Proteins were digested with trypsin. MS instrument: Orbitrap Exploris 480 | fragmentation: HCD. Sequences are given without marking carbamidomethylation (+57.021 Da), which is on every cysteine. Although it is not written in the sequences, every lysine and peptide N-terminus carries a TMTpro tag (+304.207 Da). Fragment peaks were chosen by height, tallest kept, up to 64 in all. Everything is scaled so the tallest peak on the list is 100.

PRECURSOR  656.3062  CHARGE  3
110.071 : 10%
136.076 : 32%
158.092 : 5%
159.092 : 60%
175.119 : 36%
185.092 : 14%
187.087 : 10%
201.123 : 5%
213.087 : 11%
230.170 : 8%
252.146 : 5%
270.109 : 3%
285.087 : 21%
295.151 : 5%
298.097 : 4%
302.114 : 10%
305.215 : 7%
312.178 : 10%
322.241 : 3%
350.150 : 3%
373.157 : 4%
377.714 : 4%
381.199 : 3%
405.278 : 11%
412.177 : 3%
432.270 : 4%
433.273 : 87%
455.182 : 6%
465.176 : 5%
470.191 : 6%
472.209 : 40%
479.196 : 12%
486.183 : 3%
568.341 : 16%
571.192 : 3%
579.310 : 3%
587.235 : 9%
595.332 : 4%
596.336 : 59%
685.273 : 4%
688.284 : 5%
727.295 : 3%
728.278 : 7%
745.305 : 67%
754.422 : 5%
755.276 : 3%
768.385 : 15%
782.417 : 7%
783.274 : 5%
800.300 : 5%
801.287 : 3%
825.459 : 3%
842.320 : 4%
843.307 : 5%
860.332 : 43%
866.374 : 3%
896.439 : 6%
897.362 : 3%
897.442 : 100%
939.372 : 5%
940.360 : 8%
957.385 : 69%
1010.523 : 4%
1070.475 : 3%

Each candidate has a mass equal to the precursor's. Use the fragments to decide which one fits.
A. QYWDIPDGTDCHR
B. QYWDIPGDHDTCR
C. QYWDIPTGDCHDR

Answer A: QYWDIPDGTDCHR. b and y ion matches: 16 for A, 11 for B and 11 for C.

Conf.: very strong, 99%
Fragment annotation: 110.071: immonium H; 136.076: immonium Y; 158.092: y1-NH3; 159.092: immonium W; 175.119: y1; 185.092: int(PD-CO); 213.087: int(PD); 270.109: int(PDG); 295.151: y2-NH3; 298.097: int(CH); 302.114: int(WD); 305.215: cleaved tag; 312.178: y2; 350.150: int(YW); 373.157: y6²⁺; 405.278: a1; 433.273: b1; 455.182: y3-NH3; 465.176: int(YWD); 470.191: y8-H2O²⁺; 472.209: y3; 479.196: y8²⁺; 486.183: int(PDGTD); 568.341: a2; 579.310: b2-NH3; 587.235: y4; 596.336: b2; 688.284: y5; 727.295: y6-H2O; 728.278: y6-NH3; 745.305: y6; 754.422: a3; 782.417: b3; 842.320: y7-H2O; 843.307: y7-NH3; 860.332: y7; 897.442: b4; 939.372: y8-H2O; 940.360: y8-NH3; 957.385: y8; 1010.523: b5; 1070.475: y9